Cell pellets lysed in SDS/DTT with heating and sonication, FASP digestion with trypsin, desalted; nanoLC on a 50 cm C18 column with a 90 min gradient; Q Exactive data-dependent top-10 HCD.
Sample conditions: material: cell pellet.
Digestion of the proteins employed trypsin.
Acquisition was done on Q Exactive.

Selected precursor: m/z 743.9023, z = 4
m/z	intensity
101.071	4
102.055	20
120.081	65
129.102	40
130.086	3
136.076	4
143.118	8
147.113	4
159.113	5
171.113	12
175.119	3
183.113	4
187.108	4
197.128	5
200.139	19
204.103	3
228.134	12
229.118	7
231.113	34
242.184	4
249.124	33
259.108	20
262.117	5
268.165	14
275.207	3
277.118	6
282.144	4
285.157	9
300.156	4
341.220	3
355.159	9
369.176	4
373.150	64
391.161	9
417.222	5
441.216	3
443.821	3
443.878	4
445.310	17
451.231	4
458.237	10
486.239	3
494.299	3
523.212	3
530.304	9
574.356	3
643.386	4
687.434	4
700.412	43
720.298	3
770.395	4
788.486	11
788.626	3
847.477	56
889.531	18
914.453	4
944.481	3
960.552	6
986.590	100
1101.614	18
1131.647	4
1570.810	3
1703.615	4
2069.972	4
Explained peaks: 147.113: y1; 275.207: y2; 445.310: y4; 574.356: y5; 687.434: y6; 788.486: y7; 889.531: y8; 986.590: y9; 1101.614: y10; 277.118: b2; 391.161: b3; 129.102: y1-H2O; 130.086: y1-NH3; 259.108: b2-H2O; 373.150: b3-H2O; 486.239: b4-H2O; 102.055: a1; 249.124: a2; 143.118: internal-LG-CO; 171.113: internal-LG; 200.139: internal-NL-CO; 228.134: internal-NL; 229.118: internal-VE; 242.184: internal-LK; 262.117: internal-FN; 282.144: internal-PTT-H2O; 285.157: internal-GLN; 300.156: internal-PTT; 341.220: internal-NLL; 120.081: imm. F
Plausible peptides:
1) EFNLLGLNLKEDGSVELDPTTLEGLKK (fairly confident)
Monoisotopic mass: 2971.5754 Da
Matched intensity: 66%
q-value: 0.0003
Precursor neutral mass: 2971.580 Da
Order taken from the database: E1-F2, L4-L17, G24-L25
Likely also present: VSVEGPQEFQGNIFGLINQR, 3+, precursor 744.72. Ions: 175.119: y1; 187.108: b2; 417.222: y3; 530.304: y4; 643.386: y5; 700.412: y6; 847.477: y7